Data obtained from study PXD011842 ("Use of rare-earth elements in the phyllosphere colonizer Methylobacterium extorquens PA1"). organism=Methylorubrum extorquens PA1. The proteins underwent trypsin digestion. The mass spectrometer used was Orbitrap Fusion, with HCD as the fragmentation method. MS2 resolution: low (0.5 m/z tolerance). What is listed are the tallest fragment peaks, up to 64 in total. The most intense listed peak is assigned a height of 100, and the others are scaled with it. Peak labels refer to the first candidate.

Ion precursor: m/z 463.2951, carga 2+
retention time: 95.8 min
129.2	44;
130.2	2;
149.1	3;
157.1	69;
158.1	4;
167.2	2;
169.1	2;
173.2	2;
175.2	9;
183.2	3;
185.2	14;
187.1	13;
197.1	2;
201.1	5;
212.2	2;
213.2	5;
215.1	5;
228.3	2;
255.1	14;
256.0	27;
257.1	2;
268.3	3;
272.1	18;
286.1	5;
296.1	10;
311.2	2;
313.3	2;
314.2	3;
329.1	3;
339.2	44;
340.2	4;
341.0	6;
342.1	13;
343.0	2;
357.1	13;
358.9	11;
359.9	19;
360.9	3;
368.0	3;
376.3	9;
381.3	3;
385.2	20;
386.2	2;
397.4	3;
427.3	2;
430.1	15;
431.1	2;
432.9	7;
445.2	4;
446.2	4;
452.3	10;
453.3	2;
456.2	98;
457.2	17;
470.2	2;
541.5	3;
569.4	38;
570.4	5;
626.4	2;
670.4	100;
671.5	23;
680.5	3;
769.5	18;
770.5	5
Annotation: 175.2 = y_1+; 272.1 = y_2+; 385.2 = y_3+; 456.2 = y_4+; 569.4 = y_5+; 670.4 = y_6+; 769.5 = y_7+; 157.1 = b_1+; 256.0 = b_2+; 357.1 = b_3+; 470.2 = b_4+; 255.1 = y_2-NH3+; 339.2 = b_3-H2O+; 452.3 = b_4-H2O+; 129.2 = a_1+; 329.1 = a_3+; 386.2 = y_3+ iso1; 453.3 = b_4-H2O+ iso1; 457.2 = y_4+ iso1; 570.4 = y_5+ iso1; 671.5 = y_6+ iso1; 770.5 = y_7+ iso1
Sequence: [+43.0058]-LVTIALPR
Estimated confidence: 0.85
Mods: carbamylation on the N-terminus; Theoretical neutral mass: 924.5757 Da; Precursor error: -0.0 ppm; Bond coverage: 7 of 7; Protein's organism: Methylorubrum extorquens; Measured neutral mass: 924.576 Da; Order not fixed by the main ion series: none